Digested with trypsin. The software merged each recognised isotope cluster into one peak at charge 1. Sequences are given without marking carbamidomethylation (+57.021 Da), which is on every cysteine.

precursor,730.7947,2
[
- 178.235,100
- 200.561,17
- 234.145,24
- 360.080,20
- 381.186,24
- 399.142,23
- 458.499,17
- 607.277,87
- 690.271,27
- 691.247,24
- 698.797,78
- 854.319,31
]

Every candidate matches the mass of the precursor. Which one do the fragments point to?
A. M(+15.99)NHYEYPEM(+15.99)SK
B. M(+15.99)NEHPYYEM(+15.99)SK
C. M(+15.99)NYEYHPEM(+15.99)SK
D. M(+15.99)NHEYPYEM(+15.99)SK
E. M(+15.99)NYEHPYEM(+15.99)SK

The answer is A. Matching the b and y ions to the spectrum gives 6 for A, 2 for B, 4 for C, 4 for D and 3 for E.

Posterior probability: 99%
Fragment matches:
ion	m/z
y2	234.145
y3	381.186
y5	607.277
b3	399.142
b5	691.247
b6	854.319
parent-CH4SO++	698.797